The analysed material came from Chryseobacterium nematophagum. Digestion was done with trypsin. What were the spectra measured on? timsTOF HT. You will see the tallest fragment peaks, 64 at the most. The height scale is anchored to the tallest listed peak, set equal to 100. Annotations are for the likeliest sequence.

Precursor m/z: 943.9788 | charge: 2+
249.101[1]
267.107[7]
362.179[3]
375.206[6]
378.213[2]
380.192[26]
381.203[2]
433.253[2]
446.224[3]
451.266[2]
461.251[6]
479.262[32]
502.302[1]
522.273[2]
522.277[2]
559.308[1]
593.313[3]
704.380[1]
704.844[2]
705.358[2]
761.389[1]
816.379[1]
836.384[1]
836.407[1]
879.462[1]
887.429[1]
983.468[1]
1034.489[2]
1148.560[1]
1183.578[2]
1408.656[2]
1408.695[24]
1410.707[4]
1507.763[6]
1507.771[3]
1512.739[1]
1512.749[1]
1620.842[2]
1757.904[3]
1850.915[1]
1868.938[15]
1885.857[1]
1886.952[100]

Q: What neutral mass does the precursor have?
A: First m/z − 1.00728, then × 2: 1885.943 Da.

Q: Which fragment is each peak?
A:
375.206  y3 +PMK
522.273  y4 +F
593.313  y5 +A
836.407  y7 +NE
983.468  y8 +F
1183.578  y10 +SL
1408.695  y12 +PQ
704.844  y12^2
1507.763  y13 +V
1620.842  y14 +I
1757.904  y15 +H
879.462  y15^2
267.107  b2 +EH
380.192  b3 +I
479.262  b4 +V
704.380  b6 +PQ
1512.749  b13
249.101  b2-18
362.179  b3-18
461.251  b4-18
1148.560  b10-17
451.266  a4
1886.952  precursor

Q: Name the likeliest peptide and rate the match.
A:
* EHIVPQSLFNEAFPMK, confident, 99%

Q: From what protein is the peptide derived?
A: T9SS C-terminal target domain-containing protein (D1631_05290, A0A3M7TDN6), residues 112 to 127 (not unique: other genes encoding it, 1).

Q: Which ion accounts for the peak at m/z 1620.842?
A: The ion y14 gives the peak at m/z 1620.842; it corresponds to the last 14 residues (IVPQSLFNEAFPMK), charge 1+.

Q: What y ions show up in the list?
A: y3, y4, y5, y7, y8, y10, y12, y13, y14 and y15.

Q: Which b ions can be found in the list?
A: b2, b3, b4, b6 and b13.